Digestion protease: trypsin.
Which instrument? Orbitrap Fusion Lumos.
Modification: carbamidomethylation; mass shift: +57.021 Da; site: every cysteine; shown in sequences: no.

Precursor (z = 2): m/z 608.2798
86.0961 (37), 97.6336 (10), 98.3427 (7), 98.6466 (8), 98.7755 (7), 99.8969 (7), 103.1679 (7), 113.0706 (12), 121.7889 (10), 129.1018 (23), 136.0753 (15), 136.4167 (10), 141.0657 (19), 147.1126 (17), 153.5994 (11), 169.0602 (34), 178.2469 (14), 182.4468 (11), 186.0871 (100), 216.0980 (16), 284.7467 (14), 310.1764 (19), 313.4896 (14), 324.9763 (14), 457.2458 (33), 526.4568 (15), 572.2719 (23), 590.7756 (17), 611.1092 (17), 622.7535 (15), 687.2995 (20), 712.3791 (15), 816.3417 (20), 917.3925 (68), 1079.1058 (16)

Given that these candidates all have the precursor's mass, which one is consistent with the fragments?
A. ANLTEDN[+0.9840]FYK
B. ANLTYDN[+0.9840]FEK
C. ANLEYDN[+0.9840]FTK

A (ANLTEDN[+0.9840]FYK). Compare the matched b and y ions: 8 for A, 4 for B and 3 for C.

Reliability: 99%
Fragment annotation: 147.1126 [y1]; 310.1764 [y2]; 457.2458 [y3]; 572.2719 [y4]; 687.2995 [y5]; 816.3417 [y6]; 917.3925 [y7]; 186.0871 [b2]; 129.1018 [y1-18]; 169.0602 [b2-17]; 86.0961 [imm. L/I]; 136.0753 [imm. Y]